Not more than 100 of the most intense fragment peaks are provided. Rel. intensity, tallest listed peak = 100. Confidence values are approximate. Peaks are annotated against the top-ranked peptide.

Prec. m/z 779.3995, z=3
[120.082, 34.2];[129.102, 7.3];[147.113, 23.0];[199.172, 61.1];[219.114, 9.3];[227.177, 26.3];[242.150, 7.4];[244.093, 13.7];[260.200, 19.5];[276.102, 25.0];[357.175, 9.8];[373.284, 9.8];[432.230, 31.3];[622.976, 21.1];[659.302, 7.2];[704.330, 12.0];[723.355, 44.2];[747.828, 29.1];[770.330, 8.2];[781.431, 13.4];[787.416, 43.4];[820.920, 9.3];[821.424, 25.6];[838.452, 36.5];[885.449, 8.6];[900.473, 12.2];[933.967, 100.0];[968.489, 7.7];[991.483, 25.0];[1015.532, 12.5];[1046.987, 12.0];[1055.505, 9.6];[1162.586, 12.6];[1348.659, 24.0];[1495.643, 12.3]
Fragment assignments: 147.113 -> y(1) +K; 260.200 -> y(2) +L; 373.284 -> y(3) +L; 820.920 -> y(14)(2+); 885.449 -> y(15)(2+) +E; 933.967 -> y(16)(2+) +P; 991.483 -> y(17)(2+) +D; 1055.505 -> y(18)(2+) +Q; 227.177 -> b(2) +IL; 129.102 -> y(1)-18; 1046.987 -> y(18)-17(2+); 357.175 -> int LQD; 120.082 -> imm F
Proposed sequence: ILQDPEATDNDRFVAYDLLK
Estimated probability: 90%
Alternatives: none
Molecular formula: C104H162N26O35; Monoisotopic mass: 2335.1696 Da; Precursor error: +3.0 ppm; Backbone bonds with an ion: 8 of 19; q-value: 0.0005; Species: Brucella abortus; Residues the ladder does not order: A7-D17

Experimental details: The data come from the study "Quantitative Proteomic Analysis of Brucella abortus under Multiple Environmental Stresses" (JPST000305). organism=Brucella abortus. Conditions of this sample: strain: 104-M; material: cells. Digestion was done with trypsin. Instrument: Q Exactive.